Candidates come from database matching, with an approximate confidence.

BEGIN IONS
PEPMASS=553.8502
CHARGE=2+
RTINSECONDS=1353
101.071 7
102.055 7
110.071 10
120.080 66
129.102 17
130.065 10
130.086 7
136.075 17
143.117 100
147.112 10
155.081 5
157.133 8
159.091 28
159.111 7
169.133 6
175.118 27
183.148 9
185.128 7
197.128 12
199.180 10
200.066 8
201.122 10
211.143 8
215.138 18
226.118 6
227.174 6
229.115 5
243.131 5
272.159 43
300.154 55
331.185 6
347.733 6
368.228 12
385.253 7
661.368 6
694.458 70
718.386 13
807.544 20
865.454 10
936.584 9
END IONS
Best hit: [Carbamidomethyl]-IEIPVLPLR
Estimated confidence: 85%
Modified residues: carbamidomethylation on the N-terminus | Molecular formula: C52H91N13O13 | Calculated monoisotopic mass: 1105.6859 Da | Matched intensity: 60% | Bond coverage: 5 of 8 | Observed mass: 1105.686 Da
Peak labels:
143.117	a1
694.458	y6
300.154	b2
272.159	a2
175.118	y1
807.544	y7
215.138	EI-CO internal
197.128	PV internal
368.228	y3-NH3
936.584	y8
183.148	IP-CO internal
211.143	IP internal
102.055	E immonium
385.253	y3
169.133	PV-CO internal
347.733	y6++
243.131	EI internal

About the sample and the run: Proteolysis was carried out with trypsin. Instrument: Q Exactive HF (fragmentation by HCD).